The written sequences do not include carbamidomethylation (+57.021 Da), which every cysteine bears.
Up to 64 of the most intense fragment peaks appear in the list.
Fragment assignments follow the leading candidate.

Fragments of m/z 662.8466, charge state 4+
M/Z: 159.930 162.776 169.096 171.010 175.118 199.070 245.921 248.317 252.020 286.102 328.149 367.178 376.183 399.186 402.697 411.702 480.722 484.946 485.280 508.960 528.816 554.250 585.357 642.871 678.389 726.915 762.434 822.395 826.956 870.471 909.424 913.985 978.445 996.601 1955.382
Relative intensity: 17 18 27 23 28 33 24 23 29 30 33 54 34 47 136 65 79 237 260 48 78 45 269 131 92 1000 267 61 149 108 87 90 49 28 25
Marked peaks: 175.118 y1 +R, 528.816 y10++, 585.357 y11++ +L, 642.871 y12++ +D, 678.389 y13++ +A, 726.915 y14++ +P, 484.946 y14+++, 762.434 y15++ +A, 826.956 y16++ +E, 870.471 y17++ +S, 913.985 y18++ +S, 328.149 b3 +TPE, 399.186 b4 +A, 822.395 b9, 909.424 b10 +S, 978.445 b11-H2O, 169.096 internal AP, 485.280 y14+++ isotope
Interpretation: TPEAPPASASSEAPADLGAPAKTSLRR, 90%
Molecular formula: C112H186N34O40
Bond coverage: 12 of 26
Residues whose order the peaks leave open: T1-E3, P5-A9, G18-R26

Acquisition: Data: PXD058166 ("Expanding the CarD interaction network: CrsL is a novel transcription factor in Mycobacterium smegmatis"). This sample is of Mycolicibacterium smegmatis origin. The sample: material: cells; genotype: wild type (untagged); time: stationary phase (24 h); medium: Middlebrook 7H9 with 0.2% glycerol and 0.05% Tween 80; extract: anti-FLAG immunoprecipitation eluate. Proteins were subjected to digestion with trypsin. Setup: Orbitrap Fusion Lumos, HCD.